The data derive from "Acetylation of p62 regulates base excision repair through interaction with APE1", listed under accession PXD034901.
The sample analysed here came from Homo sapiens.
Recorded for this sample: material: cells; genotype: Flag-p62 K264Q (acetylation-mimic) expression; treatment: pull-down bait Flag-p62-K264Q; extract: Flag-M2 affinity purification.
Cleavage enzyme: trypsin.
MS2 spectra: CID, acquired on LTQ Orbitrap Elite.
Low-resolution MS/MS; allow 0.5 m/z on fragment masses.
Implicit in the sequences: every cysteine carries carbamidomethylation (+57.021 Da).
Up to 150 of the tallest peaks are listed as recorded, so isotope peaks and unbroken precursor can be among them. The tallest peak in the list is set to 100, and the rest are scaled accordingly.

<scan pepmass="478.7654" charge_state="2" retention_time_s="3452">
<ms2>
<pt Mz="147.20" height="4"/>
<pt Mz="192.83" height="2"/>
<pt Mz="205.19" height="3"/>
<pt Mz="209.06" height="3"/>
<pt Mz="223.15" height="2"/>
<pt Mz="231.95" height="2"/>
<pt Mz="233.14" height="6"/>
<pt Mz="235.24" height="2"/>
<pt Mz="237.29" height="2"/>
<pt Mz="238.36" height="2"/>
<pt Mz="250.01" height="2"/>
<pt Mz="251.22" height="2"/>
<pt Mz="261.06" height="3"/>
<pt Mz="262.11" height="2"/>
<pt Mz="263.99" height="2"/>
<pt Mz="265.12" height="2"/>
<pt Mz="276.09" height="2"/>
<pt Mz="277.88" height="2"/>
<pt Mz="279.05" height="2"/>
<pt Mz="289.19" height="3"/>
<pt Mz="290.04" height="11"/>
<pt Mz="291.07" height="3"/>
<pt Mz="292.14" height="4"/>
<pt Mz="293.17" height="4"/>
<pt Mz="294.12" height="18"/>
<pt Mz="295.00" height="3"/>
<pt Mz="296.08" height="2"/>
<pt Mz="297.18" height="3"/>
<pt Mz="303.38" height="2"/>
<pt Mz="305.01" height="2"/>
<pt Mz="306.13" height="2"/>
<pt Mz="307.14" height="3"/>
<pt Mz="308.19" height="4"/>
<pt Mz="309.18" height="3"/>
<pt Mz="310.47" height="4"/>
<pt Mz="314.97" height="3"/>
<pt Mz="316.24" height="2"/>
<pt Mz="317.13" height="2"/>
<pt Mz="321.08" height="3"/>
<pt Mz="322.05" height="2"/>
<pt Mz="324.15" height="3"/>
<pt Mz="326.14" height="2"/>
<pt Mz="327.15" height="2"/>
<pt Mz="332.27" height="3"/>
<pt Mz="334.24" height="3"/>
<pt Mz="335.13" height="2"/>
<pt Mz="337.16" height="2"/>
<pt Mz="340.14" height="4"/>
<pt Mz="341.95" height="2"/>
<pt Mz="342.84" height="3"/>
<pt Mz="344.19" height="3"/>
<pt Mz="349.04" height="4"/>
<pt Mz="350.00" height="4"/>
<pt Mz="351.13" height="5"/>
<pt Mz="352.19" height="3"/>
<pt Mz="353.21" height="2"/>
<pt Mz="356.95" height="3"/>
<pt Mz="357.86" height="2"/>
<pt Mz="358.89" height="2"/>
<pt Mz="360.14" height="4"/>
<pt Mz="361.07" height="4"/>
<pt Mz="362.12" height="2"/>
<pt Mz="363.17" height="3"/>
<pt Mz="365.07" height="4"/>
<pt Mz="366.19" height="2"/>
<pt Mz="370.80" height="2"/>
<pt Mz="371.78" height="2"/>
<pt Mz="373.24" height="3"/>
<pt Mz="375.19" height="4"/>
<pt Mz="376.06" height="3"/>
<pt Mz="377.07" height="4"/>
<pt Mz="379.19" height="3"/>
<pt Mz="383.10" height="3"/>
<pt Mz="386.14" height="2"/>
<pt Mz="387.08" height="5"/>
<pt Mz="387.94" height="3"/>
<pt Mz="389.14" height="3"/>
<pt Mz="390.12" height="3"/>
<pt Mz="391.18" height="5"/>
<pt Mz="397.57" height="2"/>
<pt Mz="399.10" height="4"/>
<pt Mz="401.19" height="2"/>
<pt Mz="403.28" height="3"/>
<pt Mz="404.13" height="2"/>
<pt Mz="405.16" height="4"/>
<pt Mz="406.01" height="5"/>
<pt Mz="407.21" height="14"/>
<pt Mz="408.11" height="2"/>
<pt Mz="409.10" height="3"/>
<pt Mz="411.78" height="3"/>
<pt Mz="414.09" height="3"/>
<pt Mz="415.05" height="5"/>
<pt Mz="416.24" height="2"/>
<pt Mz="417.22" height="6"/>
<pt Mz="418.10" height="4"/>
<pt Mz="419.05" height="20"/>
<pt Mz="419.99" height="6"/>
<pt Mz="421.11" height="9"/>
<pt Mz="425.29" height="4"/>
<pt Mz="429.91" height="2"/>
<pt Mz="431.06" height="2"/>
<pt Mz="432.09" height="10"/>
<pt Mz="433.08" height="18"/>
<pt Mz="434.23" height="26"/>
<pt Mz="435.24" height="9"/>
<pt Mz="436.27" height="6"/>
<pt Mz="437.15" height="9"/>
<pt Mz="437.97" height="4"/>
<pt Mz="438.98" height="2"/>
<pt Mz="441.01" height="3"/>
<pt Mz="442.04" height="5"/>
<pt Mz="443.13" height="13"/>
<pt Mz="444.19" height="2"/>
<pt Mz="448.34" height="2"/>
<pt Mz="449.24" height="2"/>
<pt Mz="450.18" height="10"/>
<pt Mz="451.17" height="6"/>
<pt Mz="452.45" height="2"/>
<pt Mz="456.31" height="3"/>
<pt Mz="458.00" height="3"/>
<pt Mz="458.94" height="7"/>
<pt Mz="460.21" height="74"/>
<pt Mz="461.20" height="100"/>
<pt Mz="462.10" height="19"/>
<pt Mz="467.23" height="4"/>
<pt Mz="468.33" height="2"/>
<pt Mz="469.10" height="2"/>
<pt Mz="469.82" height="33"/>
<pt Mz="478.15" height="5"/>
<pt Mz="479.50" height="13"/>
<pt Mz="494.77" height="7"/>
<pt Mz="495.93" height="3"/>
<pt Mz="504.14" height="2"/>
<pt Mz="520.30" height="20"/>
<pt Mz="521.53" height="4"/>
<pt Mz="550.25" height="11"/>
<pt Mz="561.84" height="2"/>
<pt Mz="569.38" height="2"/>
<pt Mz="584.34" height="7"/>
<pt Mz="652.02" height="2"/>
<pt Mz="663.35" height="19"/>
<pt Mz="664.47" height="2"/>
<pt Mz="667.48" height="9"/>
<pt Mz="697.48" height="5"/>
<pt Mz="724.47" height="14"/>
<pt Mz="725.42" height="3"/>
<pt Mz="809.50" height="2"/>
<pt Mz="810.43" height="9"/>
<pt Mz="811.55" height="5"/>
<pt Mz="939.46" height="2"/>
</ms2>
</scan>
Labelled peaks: y2 at 294.12, y3 at 407.21, y4 at 520.30, y5 at 667.48, y6 at 724.47, b2 at 233.14, b3 at 290.04, b4 at 437.15, b5 at 550.25, b6 at 663.35, b7 at 810.43, p-H2O(2+) at 469.82, y3 iso1 at 408.11, b6 iso1 at 664.47, y6 iso1 at 725.42, b7 iso1 at 811.55
Ranking:
* (fo)-GFGFILFK: fairly high, 90%
Mods: formylation on the N-terminus | Chemical formula: C50H69N9O10 | Calculated mass: 955.5167 Da | Mass error: -0.5 ppm | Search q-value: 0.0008 | Protein's organism: Homo sapiens | Observed mass: 955.516 Da | Order not shown by the fragments: G1-F2